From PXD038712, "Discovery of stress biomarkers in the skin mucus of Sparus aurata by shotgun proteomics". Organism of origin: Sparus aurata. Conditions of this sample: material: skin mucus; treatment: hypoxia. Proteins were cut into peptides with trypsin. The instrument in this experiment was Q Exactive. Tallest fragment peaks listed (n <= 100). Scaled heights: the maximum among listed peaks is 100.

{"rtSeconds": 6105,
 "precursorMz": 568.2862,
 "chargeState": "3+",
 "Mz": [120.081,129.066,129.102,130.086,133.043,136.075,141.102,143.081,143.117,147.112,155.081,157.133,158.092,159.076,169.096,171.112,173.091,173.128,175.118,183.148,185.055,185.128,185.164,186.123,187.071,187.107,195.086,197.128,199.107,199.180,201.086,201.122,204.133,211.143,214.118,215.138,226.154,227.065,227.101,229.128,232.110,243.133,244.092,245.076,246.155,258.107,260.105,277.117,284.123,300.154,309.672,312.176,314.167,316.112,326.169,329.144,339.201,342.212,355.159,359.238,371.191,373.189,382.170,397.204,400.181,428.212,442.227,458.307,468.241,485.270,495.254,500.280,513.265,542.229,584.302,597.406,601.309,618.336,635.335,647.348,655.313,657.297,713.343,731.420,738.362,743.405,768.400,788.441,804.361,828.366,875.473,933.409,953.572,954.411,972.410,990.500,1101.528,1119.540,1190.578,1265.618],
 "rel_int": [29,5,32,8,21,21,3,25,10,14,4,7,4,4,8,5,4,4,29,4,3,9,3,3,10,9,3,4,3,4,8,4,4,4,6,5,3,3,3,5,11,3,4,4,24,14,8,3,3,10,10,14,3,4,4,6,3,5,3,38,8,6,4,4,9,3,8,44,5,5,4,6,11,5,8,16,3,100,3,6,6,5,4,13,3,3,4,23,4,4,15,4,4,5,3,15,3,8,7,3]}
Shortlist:
#1 AAAGELAEDSGLC(+57.02)VLAR: firm
Modifications: carbamidomethylation on C13
Elemental formula: C70H119N21O26S
Cleavages seen: 14 of 16
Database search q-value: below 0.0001
Order not shown by the fragments: G4-E5
Annotation:
129.066  AG internal
133.043  Imm-C(cam)
143.081  b2
143.117  GL-CO internal
157.133  LA-CO internal
158.092  y1-NH3
159.076  GE-CO internal
171.112  GL internal
173.091  AE-CO internal
175.118  y1
185.128  LA internal
186.123  a3
187.071  GE internal
201.086  AE internal
214.118  b3
215.138  EL-CO internal
227.065  ED-H2O internal
229.128  y2-NH3
232.110  C(+57.02)V-CO internal
243.133  EL internal
245.076  ED internal
246.155  y2
258.107  AGE internal
260.105  C(+57.02)V internal
300.154  GEL internal
309.672  y5++
314.167  ELA internal
316.112  AED internal
329.144  AAGE internal
342.212  y3-NH3
359.238  y3
371.191  AGEL internal
373.189  LC(+57.02)V internal
382.170  b5-H2O
400.181  b5
458.307  y4
485.270  a6
495.254  b6-H2O
513.265  b6
584.302  b7
601.309  y5-NH3
618.336  y5
713.343  b8
731.420  y6
788.441  y7
828.366  b9
875.473  y8
954.411  b11-H2O
990.500  y9
1101.528  y10-H2O
1119.540  y10
1190.578  y11